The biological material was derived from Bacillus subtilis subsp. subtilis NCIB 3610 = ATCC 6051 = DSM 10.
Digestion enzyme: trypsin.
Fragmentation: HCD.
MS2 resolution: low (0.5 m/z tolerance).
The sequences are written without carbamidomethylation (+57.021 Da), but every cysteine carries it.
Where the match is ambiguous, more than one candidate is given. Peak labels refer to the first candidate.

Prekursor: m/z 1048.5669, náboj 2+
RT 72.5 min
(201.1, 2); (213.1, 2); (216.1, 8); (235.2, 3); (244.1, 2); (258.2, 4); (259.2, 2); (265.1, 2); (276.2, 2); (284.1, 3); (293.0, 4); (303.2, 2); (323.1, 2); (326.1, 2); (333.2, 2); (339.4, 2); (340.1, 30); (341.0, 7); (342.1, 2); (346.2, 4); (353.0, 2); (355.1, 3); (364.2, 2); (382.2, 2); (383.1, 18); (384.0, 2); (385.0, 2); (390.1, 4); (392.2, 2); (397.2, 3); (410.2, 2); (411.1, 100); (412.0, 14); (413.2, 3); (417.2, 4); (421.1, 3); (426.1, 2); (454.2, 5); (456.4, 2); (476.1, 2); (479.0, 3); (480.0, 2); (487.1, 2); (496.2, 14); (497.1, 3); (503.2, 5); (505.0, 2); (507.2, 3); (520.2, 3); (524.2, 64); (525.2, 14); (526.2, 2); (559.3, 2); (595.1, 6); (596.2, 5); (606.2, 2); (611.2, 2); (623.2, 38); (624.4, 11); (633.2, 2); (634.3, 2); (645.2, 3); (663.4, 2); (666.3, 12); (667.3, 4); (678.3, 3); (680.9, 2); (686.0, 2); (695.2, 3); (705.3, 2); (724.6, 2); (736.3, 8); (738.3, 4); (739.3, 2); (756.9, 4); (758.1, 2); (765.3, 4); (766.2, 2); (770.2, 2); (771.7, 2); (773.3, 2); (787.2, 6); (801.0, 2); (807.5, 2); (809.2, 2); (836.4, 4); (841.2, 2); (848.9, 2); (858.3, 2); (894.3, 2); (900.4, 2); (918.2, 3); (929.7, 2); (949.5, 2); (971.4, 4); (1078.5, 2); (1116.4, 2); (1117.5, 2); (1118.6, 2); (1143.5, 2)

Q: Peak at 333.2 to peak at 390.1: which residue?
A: The gap comes to 56.9. The residue that fits is glycine (G), residue mass 57.0.

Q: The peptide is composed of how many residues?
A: 19 amino acid residues.

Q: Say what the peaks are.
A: 333.2 is y2 +WK, 390.1 is y3 +G, 503.2 is y4 +L, 666.3 is y5 +Y, 765.3 is y6 +V, 836.4 is y7 +A, 949.5 is y8 +L, 340.1 is b3 +(-17.03)-QNN, 411.1 is b4 +A, 524.2 is b5 +L, 623.2 is b6 +V, 736.3 is b7 +I, 323.1 is b3-NH3, 507.2 is b5-NH3, 606.2 is b6-NH3, 383.1 is a4, 496.2 is a5, 412.0 is b4 M+1, 525.2 is b5 M+1, 624.4 is b6 M+1, 667.3 is y5 M+1, 766.2 is y6 M+1

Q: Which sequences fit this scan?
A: (-17.03)-QNNALVIAPNELAVYLGWK
Confidence: firm, 99%

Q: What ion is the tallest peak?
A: Assignment for m/z 411.1: b4, i.e. the first 4 residues (QNNA), charge 1+.

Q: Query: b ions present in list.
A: b3, b4, b5, b6 and b7.